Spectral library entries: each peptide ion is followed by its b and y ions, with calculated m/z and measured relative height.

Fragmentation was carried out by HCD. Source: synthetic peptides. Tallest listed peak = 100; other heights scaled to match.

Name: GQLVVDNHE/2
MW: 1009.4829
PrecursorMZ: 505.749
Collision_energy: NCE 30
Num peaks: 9
186.087 100 b2
285.119 16 y2
299.171 38 b3
398.240 8 b4
399.162 14 y3
514.189 21 y4
613.258 65 y5
712.326 57 y6
825.410 48 y7

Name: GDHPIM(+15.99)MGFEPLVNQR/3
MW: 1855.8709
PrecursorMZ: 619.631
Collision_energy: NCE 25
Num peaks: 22
303.178 1 y2
310.115 1 b3
334.147 3 b6^2
363.716 75 y6^2
399.667 3 b7^2
417.220 12 y3
428.178 10 b8^2
428.238 1 y7^2
501.712 14 b9^2
516.289 16 y4
520.251 4 b5
566.234 17 b10^2
614.760 4 b11^2
629.373 9 y5
667.287 4 b6
671.302 3 b12^2
726.426 100 y6
798.327 9 b7
855.349 14 b8
855.468 10 y7
1002.417 14 b9
1131.460 25 b10

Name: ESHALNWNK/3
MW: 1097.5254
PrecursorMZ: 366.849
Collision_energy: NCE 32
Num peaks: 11
147.113 74 y1
261.156 100 y2
354.141 41 b3
425.178 29 b4
447.235 41 y3
485.249 12 y8^2
538.262 9 b5
561.278 24 y4
652.305 3 b6
674.362 3 y5
745.399 6 y6

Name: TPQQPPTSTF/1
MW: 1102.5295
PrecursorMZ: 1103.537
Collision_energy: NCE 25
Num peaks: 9
455.225 10 b4
552.278 5 b5
649.330 100 b6
750.378 3 b7
777.378 5 y7
837.410 4 b8
905.436 4 y8
938.458 4 b9
1002.489 2 y9

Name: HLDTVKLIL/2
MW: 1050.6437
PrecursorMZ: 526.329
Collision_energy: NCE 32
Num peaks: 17
132.102 11 y1
245.186 34 y2
251.150 56 b2
347.698 2 b6^2
358.270 3 y3
366.177 9 b3
404.240 100 b7^2
460.782 53 b8^2
467.225 11 b4
486.365 7 y4
566.293 59 b5
686.481 3 y6
694.388 50 b6
801.508 7 y7
807.472 35 b7
914.592 5 y8
920.556 4 b8

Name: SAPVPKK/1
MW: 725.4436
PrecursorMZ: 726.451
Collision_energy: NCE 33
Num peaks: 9
147.113 4 y1
159.076 1 b2
256.129 21 b3
275.208 8 y2
355.198 3 b4
372.261 100 y3
471.329 2 y4
568.382 19 y5
639.419 1 y6

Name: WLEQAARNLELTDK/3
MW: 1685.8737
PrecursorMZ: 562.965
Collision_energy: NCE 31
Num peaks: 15
147.113 12 y1
262.140 12 y2
300.171 8 b2
363.187 13 y3
429.213 2 b3
476.271 11 y4
530.293 7 y9^2
565.812 12 y10^2
605.314 4 y5
629.841 26 y11^2
694.362 100 y12^2
699.346 2 b6
750.904 77 y13^2
832.441 2 y7
1130.616 2 y10

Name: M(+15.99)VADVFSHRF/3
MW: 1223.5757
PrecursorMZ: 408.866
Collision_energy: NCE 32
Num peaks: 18
166.086 50 y1
230.127 10 y3^2
247.111 6 b2
273.643 9 y4^2
318.148 3 b3
322.187 11 y2
347.177 14 y5^2
396.711 4 y6^2
433.175 9 b4
459.246 31 y3
489.743 6 y8^2
530.256 2 b9^2
539.277 3 y9^2
546.278 100 y4
693.347 52 y5
792.415 10 y6
907.442 5 y7
978.479 2 y8

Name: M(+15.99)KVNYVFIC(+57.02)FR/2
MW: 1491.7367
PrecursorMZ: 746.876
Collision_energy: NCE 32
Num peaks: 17
175.119 12 y1
276.138 37 b2
322.187 6 y2
375.206 33 b3
482.218 15 y3
489.249 6 b4
595.302 13 y4
652.312 4 b5
673.358 8 y10^2
742.370 46 y5
751.381 4 b6
841.439 43 y6
1004.502 35 y7
1011.533 1 b8
1118.545 100 y8
1217.614 68 y9
1345.708 3 y10

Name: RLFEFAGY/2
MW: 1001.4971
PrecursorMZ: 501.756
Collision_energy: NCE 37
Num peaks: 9
182.081 100 y1
239.103 54 y2
270.192 4 b2
310.140 2 y3
417.261 9 b3
546.303 63 b4
693.372 42 b5
764.409 20 b6
821.430 22 b7

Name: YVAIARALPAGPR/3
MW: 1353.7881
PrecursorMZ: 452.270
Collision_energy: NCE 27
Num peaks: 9
249.145 3 y5^2
263.139 7 b2
334.176 1 b3
400.230 1 y4
454.775 3 y9^2
497.283 6 y5
511.317 8 y10^2
546.835 100 y11^2
596.370 16 y12^2

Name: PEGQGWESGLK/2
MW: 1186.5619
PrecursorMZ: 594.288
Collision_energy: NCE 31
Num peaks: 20
147.113 38 y1
227.103 58 b2
260.197 23 y2
284.124 18 b3
317.218 13 y3
360.190 1 y6^2
404.250 42 y4
412.183 26 b4
452.730 52 y8^2
469.204 2 b5
533.293 19 y5
655.283 6 b6
719.372 19 y6
776.394 50 y7
784.326 12 b7
904.452 12 y8
928.380 8 b9
961.474 100 y9
1041.464 6 b10
1090.516 51 y10

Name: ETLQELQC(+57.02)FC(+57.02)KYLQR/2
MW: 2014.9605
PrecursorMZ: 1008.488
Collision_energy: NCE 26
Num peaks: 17
175.119 50 y1
416.262 44 y3
579.325 68 y4
601.283 24 b5
707.420 17 y5
708.350 26 y10^2
772.871 24 y11^2
836.900 64 y12^2
842.425 19 b7
867.451 43 y6
893.442 74 y13^2
943.966 49 y14^2
1014.519 27 y7
1174.550 100 y8
1302.608 86 y9
1415.692 50 y10
1544.735 24 y11

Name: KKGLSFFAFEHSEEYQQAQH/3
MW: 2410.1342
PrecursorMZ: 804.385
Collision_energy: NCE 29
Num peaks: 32
129.102 39 b2^2
156.077 100 y1
257.197 14 b2
284.135 10 y2
355.172 11 y3
427.303 5 b4
483.231 4 y4
628.768 13 y10^2
646.843 12 b11^2
690.359 7 b12^2
754.880 7 b13^2
774.353 10 y6
802.342 3 y13^2
808.472 2 b7
819.402 12 b14^2
875.876 3 y14^2
879.509 3 b8
900.933 13 b15^2
903.396 7 y7
949.411 4 y15^2
964.963 14 b16^2
992.927 11 y16^2
1026.577 5 b9
1028.992 8 b17^2
1032.438 6 y8
1064.510 16 b18^2
1077.979 15 y18^2
1119.470 13 y9
1128.540 15 b19^2
1142.027 7 y19^2
1155.620 10 b10
1256.529 5 y10